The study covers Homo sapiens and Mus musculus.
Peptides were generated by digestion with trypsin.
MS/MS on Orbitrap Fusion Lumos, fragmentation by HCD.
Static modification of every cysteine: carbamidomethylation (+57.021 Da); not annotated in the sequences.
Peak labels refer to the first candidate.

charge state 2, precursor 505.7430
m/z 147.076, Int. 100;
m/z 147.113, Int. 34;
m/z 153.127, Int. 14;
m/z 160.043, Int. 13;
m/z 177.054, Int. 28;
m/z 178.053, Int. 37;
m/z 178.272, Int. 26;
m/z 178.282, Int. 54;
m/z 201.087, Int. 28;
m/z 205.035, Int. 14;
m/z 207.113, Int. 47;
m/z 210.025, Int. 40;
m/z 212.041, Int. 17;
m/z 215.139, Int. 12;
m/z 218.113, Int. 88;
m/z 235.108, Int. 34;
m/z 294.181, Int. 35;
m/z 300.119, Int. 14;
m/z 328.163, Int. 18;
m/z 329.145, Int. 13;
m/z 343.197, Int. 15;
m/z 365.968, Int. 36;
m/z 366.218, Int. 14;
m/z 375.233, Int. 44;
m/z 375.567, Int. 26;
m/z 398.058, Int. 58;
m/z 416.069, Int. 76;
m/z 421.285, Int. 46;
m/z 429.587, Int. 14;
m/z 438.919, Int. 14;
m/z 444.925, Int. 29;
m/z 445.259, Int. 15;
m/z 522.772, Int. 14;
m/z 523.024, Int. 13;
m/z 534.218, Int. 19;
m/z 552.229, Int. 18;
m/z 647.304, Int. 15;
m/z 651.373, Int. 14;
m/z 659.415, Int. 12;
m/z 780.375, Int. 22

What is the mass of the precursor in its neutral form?
Result 1009.471 Da; calc: (m/z − 1.00728) × 2.

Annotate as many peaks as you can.
147.076 is y(1) +Q | 218.113 is y(2) +A | 235.108 is b(2) +YA | 552.229 is b(5) +SET | 201.087 is y(2)-NH3 | 328.163 is y(3)-H2O | 329.145 is y(3)-NH3 | 534.218 is b(5)-H2O | 647.304 is b(6)-H2O | 207.113 is a(2) | 343.197 is internal TLQ

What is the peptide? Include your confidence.
YASETLQAQ
Estimated confidence: firm, 99%

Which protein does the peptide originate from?
Pre-mRNA-splicing factor ISY1 homolog (ISY1, Q9ULR0, Homo sapiens), residues 267 to 275 (not unique: other genes encoding it, 1).